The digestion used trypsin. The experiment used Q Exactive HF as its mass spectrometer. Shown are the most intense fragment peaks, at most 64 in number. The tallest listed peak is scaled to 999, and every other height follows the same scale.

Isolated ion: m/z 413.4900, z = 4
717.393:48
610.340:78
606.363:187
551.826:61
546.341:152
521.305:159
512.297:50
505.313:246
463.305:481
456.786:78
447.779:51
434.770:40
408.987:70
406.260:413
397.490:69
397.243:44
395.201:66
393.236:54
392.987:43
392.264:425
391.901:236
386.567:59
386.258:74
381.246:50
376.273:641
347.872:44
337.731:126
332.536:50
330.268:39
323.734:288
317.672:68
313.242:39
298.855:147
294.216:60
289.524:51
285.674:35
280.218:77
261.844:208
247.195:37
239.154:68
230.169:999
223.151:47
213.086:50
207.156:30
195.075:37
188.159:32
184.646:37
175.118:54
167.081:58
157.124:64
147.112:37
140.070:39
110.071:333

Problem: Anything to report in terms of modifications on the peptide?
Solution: Yes. To report: a TMT 6/10/11-plex tag on the N-terminus, a TMT 6/10/11-plex tag on K1, oxidation on M6 and a TMT 6/10/11-plex tag on K8.

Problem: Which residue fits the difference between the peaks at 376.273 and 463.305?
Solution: They sit 87.032 apart, and that matches serine (S) (residue mass 87.032).

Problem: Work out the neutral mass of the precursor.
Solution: It is 1649.931 Da, since (m/z − 1.00728) × 4 gives that value.

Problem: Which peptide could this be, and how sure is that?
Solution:
1. (tmt)-K(tmt)SHTEM(ox)SK(tmt) [almost certain]

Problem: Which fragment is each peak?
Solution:
m/z 230.169: intact tag
m/z 376.273: y1
m/z 463.305: y2
m/z 406.260: b3²⁺
m/z 110.071: imm H
m/z 521.305: b5²⁺
m/z 546.341: y3-CH4SO
m/z 337.731: b2²⁺
m/z 610.340: y3
m/z 456.786: b4²⁺
m/z 408.987: prec-H2O⁴⁺
m/z 397.490: prec-CH4SO⁴⁺
m/z 294.216: b1²⁺
m/z 447.779: b4-H2O²⁺
m/z 512.297: b5-H2O²⁺
m/z 223.151: y2-H2O²⁺
m/z 347.872: b5³⁺

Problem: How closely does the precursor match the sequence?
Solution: The calculated m/z equals 413.4918; accordingly, the error equals -4.3 ppm.

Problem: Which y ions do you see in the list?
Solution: y1, y2 and y3.

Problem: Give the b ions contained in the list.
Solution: b1, b2, b3, b4 and b5.